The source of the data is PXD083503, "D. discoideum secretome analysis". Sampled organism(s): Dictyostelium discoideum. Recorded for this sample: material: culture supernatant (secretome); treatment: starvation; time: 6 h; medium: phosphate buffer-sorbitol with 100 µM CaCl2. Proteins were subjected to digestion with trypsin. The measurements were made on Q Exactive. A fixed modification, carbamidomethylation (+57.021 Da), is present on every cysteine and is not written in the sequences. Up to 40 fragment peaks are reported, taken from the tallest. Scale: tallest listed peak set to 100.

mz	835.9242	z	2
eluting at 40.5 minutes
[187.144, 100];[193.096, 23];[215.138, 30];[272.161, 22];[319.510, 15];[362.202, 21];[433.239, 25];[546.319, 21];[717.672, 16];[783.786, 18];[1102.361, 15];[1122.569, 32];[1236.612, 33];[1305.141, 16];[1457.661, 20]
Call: TIGYNSENFVIAGASK, 0.90
PTMs: none | Formula: C74H115N19O25 | Monoisotopic mass: 1669.8312 Da | Mass error: +1.6 ppm | Bonds covered: 7 of 15 | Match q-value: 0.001 | Measured neutral mass: 1669.834 Da | Stretches of unproven order: T1-I2, S6-V10, G13-K16
Ion assignments: 187.144 = a2 | 215.138 = b2 | 272.161 = b3 | 362.202 = y4 | 433.239 = y5 | 546.319 = y6 | 1122.569 = y11 | 1236.612 = y12